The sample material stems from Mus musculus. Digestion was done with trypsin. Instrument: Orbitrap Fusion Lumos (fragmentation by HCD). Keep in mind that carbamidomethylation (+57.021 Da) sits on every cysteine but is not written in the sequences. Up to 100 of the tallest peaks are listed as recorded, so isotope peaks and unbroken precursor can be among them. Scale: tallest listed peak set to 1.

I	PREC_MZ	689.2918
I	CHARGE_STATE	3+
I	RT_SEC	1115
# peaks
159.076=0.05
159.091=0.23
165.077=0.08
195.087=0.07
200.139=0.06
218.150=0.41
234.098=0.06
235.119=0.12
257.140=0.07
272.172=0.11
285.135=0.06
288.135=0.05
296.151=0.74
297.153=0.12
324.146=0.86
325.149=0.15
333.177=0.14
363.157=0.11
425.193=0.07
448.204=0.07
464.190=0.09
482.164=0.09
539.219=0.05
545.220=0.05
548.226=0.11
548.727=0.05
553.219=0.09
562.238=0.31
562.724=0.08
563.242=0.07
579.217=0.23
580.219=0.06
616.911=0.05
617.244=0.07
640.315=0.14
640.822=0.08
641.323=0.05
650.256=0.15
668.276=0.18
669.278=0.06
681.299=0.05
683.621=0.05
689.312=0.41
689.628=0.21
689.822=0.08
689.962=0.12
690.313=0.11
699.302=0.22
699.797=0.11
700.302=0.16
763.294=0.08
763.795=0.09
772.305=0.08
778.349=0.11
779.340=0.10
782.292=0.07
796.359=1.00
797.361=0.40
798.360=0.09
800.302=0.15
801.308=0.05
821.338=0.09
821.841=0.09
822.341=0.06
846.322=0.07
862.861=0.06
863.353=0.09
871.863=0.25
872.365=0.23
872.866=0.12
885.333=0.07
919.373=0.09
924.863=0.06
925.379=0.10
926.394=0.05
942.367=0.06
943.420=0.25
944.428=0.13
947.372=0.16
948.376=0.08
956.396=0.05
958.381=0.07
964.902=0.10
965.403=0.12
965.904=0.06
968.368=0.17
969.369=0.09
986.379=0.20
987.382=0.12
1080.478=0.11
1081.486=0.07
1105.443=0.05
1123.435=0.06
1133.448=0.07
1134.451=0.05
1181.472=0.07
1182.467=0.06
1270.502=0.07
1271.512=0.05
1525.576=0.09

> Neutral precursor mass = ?
Evaluating 3 × (m/z − 1.00728) gives 2064.854 Da.

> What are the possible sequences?
HWTGADCGTHFPHNDDAK (confidence 0.99)

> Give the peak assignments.
218.150	y2
333.177	y3
448.204	y4
562.238	y5
699.302	y6
796.359	y7
943.420	y8
1080.478	y9
821.338	y15^2
871.863	y16^2
964.902	y17^2
324.146	b2
425.193	b3
668.276	b6
885.333	b8
986.379	b9
1123.435	b10
1270.502	b11
924.863	b16^2
200.139	y2-H2O
545.220	y5-NH3
681.299	y6-H2O
778.349	y7-H2O
779.340	y7-NH3
926.394	y8-NH3
862.861	y16-H2O^2
863.353	y16-NH3^2
956.396	y17-NH3^2
968.368	b9-H2O
553.219	b10-H2O^2
296.151	a2
958.381	a9
683.621	p-NH3^3
159.076	internal TG
235.119	internal PH
257.140	internal HF-CO
285.135	internal HF
288.135	internal WT
464.190	internal PHND
482.164	internal HNDD
579.217	internal PHNDD
650.256	internal PHNDDA
159.091	imm(W)
297.153	a2 M+1
325.149	b2 M+1
563.242	y5 M+1
580.219	internal PHNDD M+1
669.278	b6 M+1
700.302	y6 M+1
797.361	y7 M+1
798.360	y7 M+2
821.841	y15^2 M+1
822.341	y15^2 M+2
872.365	y16^2 M+1
872.866	y16^2 M+2
944.428	y8 M+1
965.403	y17^2 M+1
965.904	y17^2 M+2
969.369	b9-H2O M+1
987.382	b9 M+1
1081.486	y9 M+1
1271.512	b11 M+1

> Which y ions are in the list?
y2, y3, y4, y5, y6, y7, y8, y9, y15, y16 and y17.

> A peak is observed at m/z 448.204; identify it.
At m/z 448.204: y4, corresponding to the last 4 residues (DDAK), charge 1+.

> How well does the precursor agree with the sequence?
Using the theoretical m/z of 689.2905, one obtains an error of +1.9 ppm.

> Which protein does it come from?
Disintegrin and metalloproteinase domain-containing protein 22 (Adam22, Q9R1V6), residues 703 to 720.